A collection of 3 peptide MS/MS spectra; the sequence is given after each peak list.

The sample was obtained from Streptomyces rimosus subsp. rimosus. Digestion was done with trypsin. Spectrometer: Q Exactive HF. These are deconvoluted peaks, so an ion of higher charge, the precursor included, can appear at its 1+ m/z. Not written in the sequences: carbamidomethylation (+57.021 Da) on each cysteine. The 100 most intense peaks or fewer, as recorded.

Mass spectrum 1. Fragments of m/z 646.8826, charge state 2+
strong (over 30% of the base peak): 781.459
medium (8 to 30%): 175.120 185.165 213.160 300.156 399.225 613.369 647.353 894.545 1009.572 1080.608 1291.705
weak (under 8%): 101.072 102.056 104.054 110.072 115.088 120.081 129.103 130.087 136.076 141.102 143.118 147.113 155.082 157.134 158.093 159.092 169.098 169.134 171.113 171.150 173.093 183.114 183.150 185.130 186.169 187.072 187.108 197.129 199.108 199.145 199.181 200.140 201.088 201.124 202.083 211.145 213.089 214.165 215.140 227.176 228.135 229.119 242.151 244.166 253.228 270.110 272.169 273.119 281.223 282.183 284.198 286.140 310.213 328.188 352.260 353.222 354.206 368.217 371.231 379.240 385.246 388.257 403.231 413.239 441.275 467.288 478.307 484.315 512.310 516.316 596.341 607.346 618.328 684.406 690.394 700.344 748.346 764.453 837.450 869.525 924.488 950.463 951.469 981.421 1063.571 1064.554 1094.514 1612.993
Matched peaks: y1 +R 175.120; y3 +VE 403.231; y4 +I 516.316; y5 +P 613.369; y6 +A 684.406; y7 +P 781.459; y8 +L 894.545; y9 +D 1009.572; y10 +A 1080.608; b2 +VL 213.160; b3 +A 284.198; b4 +D 399.225; b5 +L 512.310; y1-NH3 158.093; y5-NH3 596.341; a2 185.165; a4 371.231; a5 484.315; int(PA-CO) 141.102; int(LA-CO) 157.134; int(PA) 169.098; int(LP-CO) 183.150; int(LA) 185.130; int(AD) 187.072; int(DL-CO) 201.124; int(LP) 211.145; int(DL) 229.119; int(LPA) 282.183; int(LAD) 300.156; int(PIV) 310.213; int(LADL) 413.239; int(PAPIV) 478.307; int(PAPIVE) 607.346; imm(E) 102.056; a2 M+1 186.169; b2 M+1 214.165
Best candidate: VLADLPAPIVER [99%]
Explained intensity: 70%
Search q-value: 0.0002
Protein match: Peptide synthase (SRIMR7_40015, A0ABY3ZDG6)
Measured neutral mass: 1291.751 Da

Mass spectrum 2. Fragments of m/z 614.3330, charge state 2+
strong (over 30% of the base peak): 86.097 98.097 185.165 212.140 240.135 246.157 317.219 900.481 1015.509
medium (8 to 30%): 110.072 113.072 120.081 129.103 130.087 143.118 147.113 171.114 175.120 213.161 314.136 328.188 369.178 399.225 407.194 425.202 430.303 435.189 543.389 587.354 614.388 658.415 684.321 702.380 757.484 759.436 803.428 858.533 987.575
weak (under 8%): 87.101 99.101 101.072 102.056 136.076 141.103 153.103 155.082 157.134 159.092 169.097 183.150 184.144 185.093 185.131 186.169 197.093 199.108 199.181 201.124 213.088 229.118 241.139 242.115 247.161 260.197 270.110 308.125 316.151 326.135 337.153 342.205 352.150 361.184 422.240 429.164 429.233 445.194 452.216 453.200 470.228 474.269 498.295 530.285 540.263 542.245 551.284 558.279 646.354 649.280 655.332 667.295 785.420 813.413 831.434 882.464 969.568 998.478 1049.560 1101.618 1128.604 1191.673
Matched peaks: y1 +R 175.120; y2 +A 246.157; y3 +D 361.184; y4 +I 474.269; y5 +L 587.354; y6 +D 702.380; y7 +T 803.428; y8 +P 900.481; y9 +D 1015.509; b2 +VL 213.161; b3 +D 328.188; y7-H2O 785.420; y8-H2O 882.464; y9-NH3 998.478; a2 185.165; int(DPT) 314.136; int(DLI) 342.205; int(DPTD) 429.164; int(PTDLID) 655.332; imm(L/I) 86.097; imm(L/I) M+1 87.101; a2 M+1 186.169; y2 M+1 247.161
Best candidate: VLDPTDLIDAR [99%]
Explained intensity: 39%
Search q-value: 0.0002
Protein match: Methionine--tRNA ligase (metG, A0ABY3Z3T8)
Measured neutral mass: 1226.651 Da

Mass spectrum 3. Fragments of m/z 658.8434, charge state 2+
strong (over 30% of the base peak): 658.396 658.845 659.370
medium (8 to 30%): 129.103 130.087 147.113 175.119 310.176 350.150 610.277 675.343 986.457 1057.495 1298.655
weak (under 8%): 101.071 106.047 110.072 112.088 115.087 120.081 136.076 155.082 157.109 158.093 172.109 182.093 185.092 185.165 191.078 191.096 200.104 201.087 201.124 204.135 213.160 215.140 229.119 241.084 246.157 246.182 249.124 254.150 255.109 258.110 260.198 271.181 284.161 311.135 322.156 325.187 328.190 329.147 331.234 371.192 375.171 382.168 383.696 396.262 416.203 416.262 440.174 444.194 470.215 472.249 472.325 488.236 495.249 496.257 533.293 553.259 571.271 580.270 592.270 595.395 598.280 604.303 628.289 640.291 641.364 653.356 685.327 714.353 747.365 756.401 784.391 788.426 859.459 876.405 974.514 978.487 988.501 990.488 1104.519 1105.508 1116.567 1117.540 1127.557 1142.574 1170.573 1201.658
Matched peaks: y1 +K 147.113; y2 +L 260.198; y3 +A 331.234; y5 +SD 533.293; y10 974.514; y12 +RA 1201.658; b7 685.327; b8 +V 784.391; b10 +SD 986.457; b11 +A 1057.495; b12 +L 1170.573; y1-H2O 129.103; y1-NH3 130.087; y9-H2O 859.459; b2-NH3 255.109; b8-H2O++ 383.696; a8 756.401; a12 1142.574; precursor++ 658.845; imm(R-NH3) 112.088
Best candidate: DRAPGTSVSDALK [99%]
Explained intensity: 26%
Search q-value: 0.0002
Protein match: HTH-type transcriptional repressor KstR2 (kstR12, A0ABY3ZFR0)
Measured neutral mass: 1315.672 Da